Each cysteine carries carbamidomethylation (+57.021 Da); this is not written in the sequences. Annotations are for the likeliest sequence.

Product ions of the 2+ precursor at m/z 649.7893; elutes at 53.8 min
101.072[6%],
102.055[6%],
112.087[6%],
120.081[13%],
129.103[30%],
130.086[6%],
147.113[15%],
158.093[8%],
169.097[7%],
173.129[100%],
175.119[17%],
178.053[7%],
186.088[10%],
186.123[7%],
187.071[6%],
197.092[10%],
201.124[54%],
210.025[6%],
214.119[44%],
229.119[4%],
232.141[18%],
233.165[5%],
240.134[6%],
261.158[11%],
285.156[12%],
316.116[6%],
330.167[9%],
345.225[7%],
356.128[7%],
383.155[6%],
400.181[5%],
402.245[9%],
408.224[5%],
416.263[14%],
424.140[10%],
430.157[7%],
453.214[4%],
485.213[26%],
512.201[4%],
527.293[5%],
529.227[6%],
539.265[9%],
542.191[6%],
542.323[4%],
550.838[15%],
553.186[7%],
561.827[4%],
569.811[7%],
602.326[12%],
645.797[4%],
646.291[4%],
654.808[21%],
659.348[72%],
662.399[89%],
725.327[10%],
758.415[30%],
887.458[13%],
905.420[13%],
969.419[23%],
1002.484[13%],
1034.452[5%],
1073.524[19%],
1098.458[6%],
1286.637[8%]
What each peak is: 147.113 (y1 +K); 261.158 (y2 +N); 408.224 (y3 +F); 539.265 (y4 +M); 725.327 (y6 +GE); 969.419 (y8 +PM(ox)); 485.213 (y8²⁺); 1098.458 (y9 +E); 201.124 (b2 +TV); 330.167 (b3 +E); 129.103 (y1-H2O); 130.086 (y1-NH3); 905.420 (y8-CH4SO); 453.214 (y8-CH4SO²⁺); 173.129 (a2); 102.055 (immonium E); 120.081 (immonium F)
Best candidate: TVEPM(ox)GEMFNK [99%]
Modified residues: oxidation on M5
Formula: C55H87N13O19S2
Share of listed intensity explained: 36%
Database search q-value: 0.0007
Protein: Apolipoprotein A-IV (Apoa4, P06728)
Location: 306-316
Taxon: Mus musculus
Neutral mass: 1297.564 Da

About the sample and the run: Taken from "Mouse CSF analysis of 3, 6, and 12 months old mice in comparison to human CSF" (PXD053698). Species in the dataset: Homo sapiens and Mus musculus. Conditions of this sample: material: cerebrospinal fluid. Protease used: trypsin. Instrument used: Q Exactive. Fragmentation used: HCD.